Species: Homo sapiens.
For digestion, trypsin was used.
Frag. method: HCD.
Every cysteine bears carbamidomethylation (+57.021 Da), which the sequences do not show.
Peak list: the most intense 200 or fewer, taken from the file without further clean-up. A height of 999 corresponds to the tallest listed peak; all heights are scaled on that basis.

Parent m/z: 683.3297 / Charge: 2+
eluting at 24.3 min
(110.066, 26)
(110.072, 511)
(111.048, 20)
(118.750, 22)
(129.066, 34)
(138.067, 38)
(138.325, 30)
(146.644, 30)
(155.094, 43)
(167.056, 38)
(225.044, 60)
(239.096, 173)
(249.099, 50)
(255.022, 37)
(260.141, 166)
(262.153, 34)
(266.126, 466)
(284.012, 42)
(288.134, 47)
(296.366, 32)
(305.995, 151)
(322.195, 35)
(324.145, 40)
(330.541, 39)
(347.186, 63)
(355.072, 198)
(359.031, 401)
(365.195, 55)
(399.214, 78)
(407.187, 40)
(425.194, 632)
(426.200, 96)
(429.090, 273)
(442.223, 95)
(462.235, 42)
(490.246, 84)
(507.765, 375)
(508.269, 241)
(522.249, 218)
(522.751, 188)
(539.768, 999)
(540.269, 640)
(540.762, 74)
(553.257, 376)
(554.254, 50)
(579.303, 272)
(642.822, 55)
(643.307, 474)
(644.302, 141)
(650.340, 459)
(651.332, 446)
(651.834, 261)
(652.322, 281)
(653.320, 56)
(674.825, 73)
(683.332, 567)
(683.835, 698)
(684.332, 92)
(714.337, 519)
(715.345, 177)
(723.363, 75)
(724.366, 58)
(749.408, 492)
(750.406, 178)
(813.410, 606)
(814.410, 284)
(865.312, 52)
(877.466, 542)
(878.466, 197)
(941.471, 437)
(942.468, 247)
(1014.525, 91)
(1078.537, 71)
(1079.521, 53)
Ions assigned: y2 (262.15), y3 (399.21), y5 (643.31), y6 (714.34), y7 (813.41), y8 (941.47), y9 (1078.54), y9 2+ (539.77), b2 (288.13), b3 (425.19), b4 (553.26), b5 (652.32), b6 (723.36), y5-CH4SO (579.30), y6-CH4SO (650.34), y7-CH4SO (749.41), y8-CH4SO (877.47), y8-H2O 2+ (462.24), y9-CH4SO (1014.53), y9-CH4SO 2+ (507.77), b3-H2O (407.19), a2 (260.14), p-CH4SO 2+ (651.33), p-NH3 2+ (674.83), p 2+ (683.33), internal HQ (266.13), internal WH (324.15), internal HQV (365.20), immonium H (110.07), b3 iso1 (426.20), y9-CH4SO 2+ iso1 (508.27), y9 2+ iso1 (540.27), p-CH4SO 2+ iso1 (651.83), b5 iso1 (653.32), p 2+ iso1 (683.84), p 2+ iso2 (684.33), y6 iso1 (715.35), b6 iso1 (724.37), y7-CH4SO iso1 (750.41), y7 iso1 (814.41), y8-CH4SO iso1 (878.47), y8 iso1 (942.47)
Putative IDs:
1. TWHQVAPM[+15.9949]HSR [99%]
Modifications: oxidation on M8; Intensity explained: 81%; From protein: Kelch-like protein 10 (KLHL10, Q6JEL2); Location: 365-375; Species: Homo sapiens; Precursor neutral mass: 1364.645 Da